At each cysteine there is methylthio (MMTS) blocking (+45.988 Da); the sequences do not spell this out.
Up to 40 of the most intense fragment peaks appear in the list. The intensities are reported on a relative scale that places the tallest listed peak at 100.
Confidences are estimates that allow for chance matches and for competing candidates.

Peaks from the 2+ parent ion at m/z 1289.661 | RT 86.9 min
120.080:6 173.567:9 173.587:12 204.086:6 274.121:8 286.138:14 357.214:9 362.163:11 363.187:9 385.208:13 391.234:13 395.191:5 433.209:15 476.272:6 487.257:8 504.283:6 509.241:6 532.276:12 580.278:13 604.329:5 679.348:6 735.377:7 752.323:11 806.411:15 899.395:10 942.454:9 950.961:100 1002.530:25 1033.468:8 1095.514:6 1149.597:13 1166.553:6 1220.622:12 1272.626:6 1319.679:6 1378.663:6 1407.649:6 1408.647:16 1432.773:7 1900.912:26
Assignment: CIVVEEGKEILVGDVGATITDPFK (probable)
Formula: C114H188N26O37S2
Monoisotopic mass: 2577.3070 Da
Bond coverage: 6 of 23
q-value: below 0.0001
Source protein: Destrin (Dstn, Q9R0P5)
Residues: 46-69
Taxon: Mus musculus
Neutral mass: 2577.307 Da
Order taken from the database: C1-V3, V4-E9, G13-D21, P22-K24
Marked peaks: immonium F 120.080; b3 362.163; y3 391.234; b15-H2O^2 806.411; b9 1033.468; y22-H2O^2 1149.597; y12 1220.622; y13 1319.679; y14 1432.773

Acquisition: Species: Mus musculus. Sample details: material: lacrimal gland; strain: NOR/LtJ (NOD-derived); health: Sjögren's disease model (dry eye); time: 38 weeks of age; extract: urea lysate, S-Trap tryptic digest. Enzymatic digestion was performed using trypsin. Data were collected with HCD fragmentation on Orbitrap Fusion ETD.